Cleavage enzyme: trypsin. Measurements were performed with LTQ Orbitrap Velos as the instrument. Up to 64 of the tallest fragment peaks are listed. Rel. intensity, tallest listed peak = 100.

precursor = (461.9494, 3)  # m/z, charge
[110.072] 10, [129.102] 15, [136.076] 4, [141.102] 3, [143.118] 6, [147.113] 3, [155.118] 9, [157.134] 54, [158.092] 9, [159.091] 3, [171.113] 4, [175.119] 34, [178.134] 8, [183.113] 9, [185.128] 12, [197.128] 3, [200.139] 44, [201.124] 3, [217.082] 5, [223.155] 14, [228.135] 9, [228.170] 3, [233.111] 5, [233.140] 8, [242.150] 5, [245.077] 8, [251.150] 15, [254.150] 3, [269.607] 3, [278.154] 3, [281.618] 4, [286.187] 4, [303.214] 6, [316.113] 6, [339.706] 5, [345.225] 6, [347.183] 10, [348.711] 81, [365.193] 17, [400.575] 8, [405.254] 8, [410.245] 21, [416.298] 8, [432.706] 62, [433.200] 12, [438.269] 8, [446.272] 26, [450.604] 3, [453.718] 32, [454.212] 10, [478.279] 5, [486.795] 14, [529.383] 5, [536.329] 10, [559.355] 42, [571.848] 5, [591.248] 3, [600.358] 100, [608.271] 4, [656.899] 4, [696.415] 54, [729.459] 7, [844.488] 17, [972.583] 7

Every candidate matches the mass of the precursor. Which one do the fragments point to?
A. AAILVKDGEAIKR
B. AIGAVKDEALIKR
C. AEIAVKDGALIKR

B, that is, AIGAVKDEALIKR. Matches (b and y ions) = 4 for A, 14 for B and 5 for C.

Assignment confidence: almost certain
Ions assigned:
* 157.134 = a2
* 158.092 = y1-NH3
* 175.119 = y1
* 185.128 = b2
* 200.139 = y3-NH3++
* 228.135 = GAV internal
* 242.150 = b3
* 286.187 = y2-NH3
* 303.214 = y2
* 316.113 = DEA internal
* 400.575 = y11+++
* 416.298 = y3
* 438.269 = y12+++
* 478.279 = y8-NH3++
* 486.795 = y8++
* 529.383 = y4
* 536.329 = y9++
* 571.848 = y10++
* 600.358 = y11++
* 656.899 = y12++
* 729.459 = y6
* 844.488 = y7
* 972.583 = y8